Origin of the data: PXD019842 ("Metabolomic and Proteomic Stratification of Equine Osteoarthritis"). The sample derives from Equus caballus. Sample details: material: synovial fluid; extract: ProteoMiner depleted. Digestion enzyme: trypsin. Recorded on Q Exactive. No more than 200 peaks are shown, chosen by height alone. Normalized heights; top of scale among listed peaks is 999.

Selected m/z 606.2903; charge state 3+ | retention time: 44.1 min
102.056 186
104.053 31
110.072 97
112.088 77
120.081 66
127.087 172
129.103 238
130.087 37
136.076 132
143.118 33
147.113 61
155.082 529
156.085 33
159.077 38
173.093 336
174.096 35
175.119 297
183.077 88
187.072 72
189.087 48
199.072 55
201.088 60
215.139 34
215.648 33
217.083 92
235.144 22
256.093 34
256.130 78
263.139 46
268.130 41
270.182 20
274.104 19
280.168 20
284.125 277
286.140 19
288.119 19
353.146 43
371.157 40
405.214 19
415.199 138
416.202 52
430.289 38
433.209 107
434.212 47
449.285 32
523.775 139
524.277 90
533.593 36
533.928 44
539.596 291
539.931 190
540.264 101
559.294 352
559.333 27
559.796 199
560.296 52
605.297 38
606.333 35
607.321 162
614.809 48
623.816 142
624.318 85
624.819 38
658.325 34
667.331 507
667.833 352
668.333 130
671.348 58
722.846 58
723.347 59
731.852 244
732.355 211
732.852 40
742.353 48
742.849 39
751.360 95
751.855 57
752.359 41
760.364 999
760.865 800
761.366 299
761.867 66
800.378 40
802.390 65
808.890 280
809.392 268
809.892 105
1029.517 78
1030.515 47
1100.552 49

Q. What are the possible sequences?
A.
1) EAPGESEAGGLMEEVRR [99%]

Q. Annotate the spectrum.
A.
760.364 y14++
760.865 y14++ iso1
155.082 int. PG
667.331 y12++
559.294 y10++
667.833 y12++ iso1
173.093 a2
761.366 y14++ iso2
175.119 y1
539.596 y15+++
808.890 y15++
284.125 int. PGE
809.392 y15++ iso1
731.852 y13++
732.355 y13++ iso1
559.796 y10++ iso1
539.931 y15+++ iso1
102.056 a1
127.087 int. PG-CO
623.816 y11++
523.775 y9++
668.333 y12++ iso2
809.892 y15++ iso2
540.264 y15+++ iso2
751.360 y14-H2O++
217.083 int. ES
524.277 y9++ iso1
183.077 b2-H2O
624.318 y11++ iso1
1029.517 y9-NH3
112.088 imm R-NH3
187.072 int. GE
761.867 y14++ iso3
802.390 y6-NH3
201.088 b2
723.347 y13-H2O++ iso1
722.846 y13-H2O++
671.348 y5-NH3
199.072 int. ES-H2O
560.296 y10++ iso2
1100.552 y10-NH3
614.809 y11-H2O++
189.087 int. ES-CO
1030.515 y9-NH3 iso1
800.378 y15-NH3++
371.157 int. PGES
732.852 y13++ iso2
430.289 y3
159.077 int. GE-CO
624.819 y11++ iso2
174.096 a2 iso1
658.325 y12-H2O++
256.093 int. GES-H2O
215.648 y3++
156.085 int. PG iso1
104.053 imm M
559.333 y4
280.168 y4++
274.104 int. GES
288.119 int. SEA